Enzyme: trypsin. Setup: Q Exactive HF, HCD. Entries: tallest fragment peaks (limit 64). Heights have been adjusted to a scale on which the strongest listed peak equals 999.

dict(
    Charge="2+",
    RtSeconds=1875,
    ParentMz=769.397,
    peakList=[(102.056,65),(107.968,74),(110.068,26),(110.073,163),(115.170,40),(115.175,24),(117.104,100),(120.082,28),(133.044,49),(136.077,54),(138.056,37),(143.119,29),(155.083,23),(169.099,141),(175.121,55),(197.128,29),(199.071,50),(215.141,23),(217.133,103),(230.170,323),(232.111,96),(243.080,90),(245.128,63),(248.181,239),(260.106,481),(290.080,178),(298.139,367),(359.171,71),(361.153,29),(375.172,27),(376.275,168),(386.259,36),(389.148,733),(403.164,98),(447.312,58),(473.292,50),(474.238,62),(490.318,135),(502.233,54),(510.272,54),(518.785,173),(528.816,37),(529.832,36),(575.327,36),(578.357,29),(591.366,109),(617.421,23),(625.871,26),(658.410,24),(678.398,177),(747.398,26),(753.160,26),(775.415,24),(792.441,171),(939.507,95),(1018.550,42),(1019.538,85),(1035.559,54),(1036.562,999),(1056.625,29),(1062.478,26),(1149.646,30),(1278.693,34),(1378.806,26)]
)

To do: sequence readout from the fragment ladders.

At charge 2+, a precursor m/z of 769.397 gives a neutral mass of 1536.779 Da.

y ladder (C-terminus first), start = water + proton (19.018):
y1 376.275: +357.257 = K(+229.16)
y2 490.318: +114.043 = N
y3 591.366: +101.048 = T
y4 678.398: +87.032 = S
y5 792.441: +114.043 = N
y6 939.507: +147.066 = F
y7 1036.562: +97.055 = P
y8 1149.646: +113.084 = L/I
y9 1278.693: +129.047 = E
Taking the last y ion from MH+ leaves 259.09 = a gap that could be C(+57.02) + V, or M + Q

b series (read from the N-terminus; start 1.007, a proton):
b2 260.106: +259.099 = a gap that could be C(+57.02) + V, or M + Q
b3 389.148: +129.042 = E
b4 502.233: +113.085 = L/I

These singly charged ions give only part of the sequence: <gap 259.099>ELPFNSTNK(+229.16). L = Leu or Ile.

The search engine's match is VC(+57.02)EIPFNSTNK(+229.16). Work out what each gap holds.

Gap 259.099 -> VC(+57.02) (259.099)
The whole peptide comes to 1536.781 Da, against 1536.779 measured.

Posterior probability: 0.99
Labelled peaks:
* 102.06 = imm(E)
* 120.08 = imm(F)
* 133.04 = imm(C(cam))
* 217.13 = PF-CO internal
* 230.17 = cleaved tag
* 232.11 = a2
* 245.13 = PF internal
* 260.11 = b2
* 290.08 = C(+57.02)E internal
* 359.17 = PFN internal
* 361.15 = a3
* 376.28 = y1
* 389.15 = b3
* 403.16 = C(+57.02)EI internal
* 473.29 = y2-NH3
* 474.24 = a4
* 490.32 = y2
* 502.23 = b4
* 510.27 = y7-NH3(2+)
* 518.79 = y7(2+)
* 575.33 = y8(2+)
* 591.37 = y3
* 678.40 = y4
* 775.42 = y5-NH3
* 792.44 = y5
* 939.51 = y6
* 1018.55 = y7-H2O
* 1019.54 = y7-NH3
* 1036.56 = y7
* 1149.65 = y8
* 1278.69 = y9